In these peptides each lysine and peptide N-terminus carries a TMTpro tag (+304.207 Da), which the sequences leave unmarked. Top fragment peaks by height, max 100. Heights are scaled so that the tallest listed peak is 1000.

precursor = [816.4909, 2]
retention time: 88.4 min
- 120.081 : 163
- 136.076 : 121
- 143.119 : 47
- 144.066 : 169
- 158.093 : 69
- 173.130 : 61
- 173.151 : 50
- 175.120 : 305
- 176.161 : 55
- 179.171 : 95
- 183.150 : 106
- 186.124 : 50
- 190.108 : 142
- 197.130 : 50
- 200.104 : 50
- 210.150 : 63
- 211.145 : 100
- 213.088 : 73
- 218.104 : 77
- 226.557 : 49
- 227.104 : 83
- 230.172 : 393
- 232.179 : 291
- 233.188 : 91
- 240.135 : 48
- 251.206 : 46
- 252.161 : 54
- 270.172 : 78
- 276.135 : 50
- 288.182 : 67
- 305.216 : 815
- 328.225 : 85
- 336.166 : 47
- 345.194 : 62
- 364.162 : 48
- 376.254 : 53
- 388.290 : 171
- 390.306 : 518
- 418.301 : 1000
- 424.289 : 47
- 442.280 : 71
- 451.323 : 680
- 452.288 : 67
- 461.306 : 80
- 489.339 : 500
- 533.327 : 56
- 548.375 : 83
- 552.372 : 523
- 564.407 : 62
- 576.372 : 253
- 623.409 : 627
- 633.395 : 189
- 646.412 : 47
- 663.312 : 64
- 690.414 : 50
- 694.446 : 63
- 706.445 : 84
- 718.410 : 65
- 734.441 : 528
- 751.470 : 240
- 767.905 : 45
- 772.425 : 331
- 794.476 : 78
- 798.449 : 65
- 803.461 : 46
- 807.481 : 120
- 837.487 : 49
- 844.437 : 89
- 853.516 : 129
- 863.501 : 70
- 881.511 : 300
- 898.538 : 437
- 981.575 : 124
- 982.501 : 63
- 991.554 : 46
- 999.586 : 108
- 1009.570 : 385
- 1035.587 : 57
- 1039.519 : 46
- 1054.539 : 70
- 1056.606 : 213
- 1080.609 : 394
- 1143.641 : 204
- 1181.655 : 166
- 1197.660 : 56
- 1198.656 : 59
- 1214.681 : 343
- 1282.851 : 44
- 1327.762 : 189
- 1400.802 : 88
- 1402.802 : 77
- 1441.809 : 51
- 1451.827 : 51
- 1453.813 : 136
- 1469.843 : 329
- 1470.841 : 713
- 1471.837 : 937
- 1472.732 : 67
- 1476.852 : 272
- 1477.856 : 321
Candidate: IASGTFQATK (99%)
Chemical formula: C61[13C]14H124N14[15N]4O21 | Calculated monoisotopic mass: 1630.9540 Da | Mass error: +8.1 ppm | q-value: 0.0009 | Protein match: PH and SEC7 domain-containing protein 3 (Psd3, Q2PFD7) | Location: 141-150 | Species: Mus musculus | Neutral mass: 1630.967 Da | Stretches of unproven order: none
Peak assignments: 451.323 is y1; 552.372 is y2; 623.409 is y3; 751.470 is y4; 898.538 is y5; 999.586 is y6; 1056.606 is y7; 1143.641 is y8; 1214.681 is y9; 418.301 is b1; 489.339 is b2; 576.372 is b3; 633.395 is b4; 734.441 is b5; 881.511 is b6; 1009.570 is b7; 1080.609 is b8; 1181.655 is b9; 981.575 is y6-H2O; 1197.660 is y9-NH3; 863.501 is b6-H2O; 991.554 is b7-H2O; 390.306 is a1; 548.375 is a3; 706.445 is a5; 853.516 is a6; 807.481 is prec-H2O++; 200.104 is internal QA; 276.135 is internal FQ; 120.081 is imm. F; 305.216 is intact tag; 1198.656 is y9-NH3 13C

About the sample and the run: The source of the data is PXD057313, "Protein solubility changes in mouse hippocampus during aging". The sample is from Mus musculus. Conditions of this sample: run type: fraction series; material: hippocampus; fraction: 12. Protease used: trypsin. Instrument and fragmentation method: Orbitrap Exploris 480, HCD.